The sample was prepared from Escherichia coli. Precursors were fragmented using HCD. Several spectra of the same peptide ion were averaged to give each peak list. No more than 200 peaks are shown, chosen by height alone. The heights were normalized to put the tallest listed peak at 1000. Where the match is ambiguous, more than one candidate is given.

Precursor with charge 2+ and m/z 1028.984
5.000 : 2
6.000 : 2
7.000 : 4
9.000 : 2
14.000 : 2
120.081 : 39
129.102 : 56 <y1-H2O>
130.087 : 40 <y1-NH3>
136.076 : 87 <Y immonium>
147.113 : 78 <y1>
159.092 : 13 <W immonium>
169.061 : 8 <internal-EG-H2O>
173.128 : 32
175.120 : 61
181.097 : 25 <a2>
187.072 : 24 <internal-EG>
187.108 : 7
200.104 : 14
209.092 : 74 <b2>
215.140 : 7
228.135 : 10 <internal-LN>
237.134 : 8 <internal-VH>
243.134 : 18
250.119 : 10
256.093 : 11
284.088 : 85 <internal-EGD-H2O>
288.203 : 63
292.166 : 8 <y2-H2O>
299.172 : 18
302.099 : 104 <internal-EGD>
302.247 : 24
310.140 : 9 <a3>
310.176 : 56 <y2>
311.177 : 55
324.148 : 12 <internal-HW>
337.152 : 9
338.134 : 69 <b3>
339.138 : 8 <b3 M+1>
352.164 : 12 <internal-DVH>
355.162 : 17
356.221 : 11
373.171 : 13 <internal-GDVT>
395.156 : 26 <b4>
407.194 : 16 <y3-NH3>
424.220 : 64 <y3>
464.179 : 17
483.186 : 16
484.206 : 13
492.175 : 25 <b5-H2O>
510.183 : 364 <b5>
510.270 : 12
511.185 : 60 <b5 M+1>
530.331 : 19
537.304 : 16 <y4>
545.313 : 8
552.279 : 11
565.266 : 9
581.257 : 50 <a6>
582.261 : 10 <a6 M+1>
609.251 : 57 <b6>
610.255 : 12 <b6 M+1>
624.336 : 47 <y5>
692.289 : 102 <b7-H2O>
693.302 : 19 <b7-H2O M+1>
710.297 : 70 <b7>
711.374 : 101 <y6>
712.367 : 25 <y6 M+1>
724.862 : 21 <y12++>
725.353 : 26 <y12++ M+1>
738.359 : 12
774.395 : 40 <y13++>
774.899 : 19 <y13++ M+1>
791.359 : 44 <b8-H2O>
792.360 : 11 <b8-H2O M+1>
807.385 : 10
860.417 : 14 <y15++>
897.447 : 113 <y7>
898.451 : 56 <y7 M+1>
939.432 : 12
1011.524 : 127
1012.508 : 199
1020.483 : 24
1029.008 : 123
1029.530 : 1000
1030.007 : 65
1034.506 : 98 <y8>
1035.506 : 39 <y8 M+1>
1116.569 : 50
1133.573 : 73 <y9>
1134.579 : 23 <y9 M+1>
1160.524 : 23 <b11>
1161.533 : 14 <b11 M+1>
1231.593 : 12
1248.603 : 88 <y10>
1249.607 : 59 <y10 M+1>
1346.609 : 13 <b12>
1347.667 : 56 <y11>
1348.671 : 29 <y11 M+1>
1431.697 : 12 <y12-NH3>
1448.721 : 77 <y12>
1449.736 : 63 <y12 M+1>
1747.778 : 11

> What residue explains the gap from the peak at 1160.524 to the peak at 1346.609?
The peaks are 186.085 apart, matching tryptophan (W) with residue mass 186.079.

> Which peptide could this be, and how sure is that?
Q[Gln->pyro-Glu]PEGDVTVDVHWSSLNYK
Chance of being right: 99%